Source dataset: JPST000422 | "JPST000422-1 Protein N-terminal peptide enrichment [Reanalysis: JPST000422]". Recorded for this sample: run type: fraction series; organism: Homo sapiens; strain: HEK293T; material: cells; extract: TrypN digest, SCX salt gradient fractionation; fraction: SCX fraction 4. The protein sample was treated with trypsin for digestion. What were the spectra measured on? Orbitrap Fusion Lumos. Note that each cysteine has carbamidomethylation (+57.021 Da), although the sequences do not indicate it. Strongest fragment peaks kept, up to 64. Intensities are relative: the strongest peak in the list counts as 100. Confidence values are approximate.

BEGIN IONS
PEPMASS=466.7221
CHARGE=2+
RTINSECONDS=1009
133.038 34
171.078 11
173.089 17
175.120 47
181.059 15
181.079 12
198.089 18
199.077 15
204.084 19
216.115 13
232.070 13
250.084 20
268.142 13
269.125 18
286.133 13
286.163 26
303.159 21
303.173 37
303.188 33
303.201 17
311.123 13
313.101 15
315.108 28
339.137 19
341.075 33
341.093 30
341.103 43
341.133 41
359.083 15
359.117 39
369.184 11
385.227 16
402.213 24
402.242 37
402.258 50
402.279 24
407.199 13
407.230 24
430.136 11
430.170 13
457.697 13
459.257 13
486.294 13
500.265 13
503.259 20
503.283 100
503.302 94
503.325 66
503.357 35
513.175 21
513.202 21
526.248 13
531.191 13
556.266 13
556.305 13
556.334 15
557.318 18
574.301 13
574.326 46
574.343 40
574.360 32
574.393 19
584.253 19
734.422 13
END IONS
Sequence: (pyro)-QSCATVQR (0.99)
Bonds covered: 6 of 7
Precursor neutral mass: 931.430 Da
Interpreted peaks: a2 at 171.078, y1 at 175.120, b2-H2O at 181.059, b2 at 199.077, y2 at 303.173, b3-H2O at 341.093, y3-NH3 at 385.227, y3 at 402.242, b4 at 430.136, prec-H2O^2 at 457.697, y4 at 503.302, b5-H2O at 513.175, b5 at 531.191, y5-H2O at 556.334, y5-NH3 at 557.318, y5 at 574.326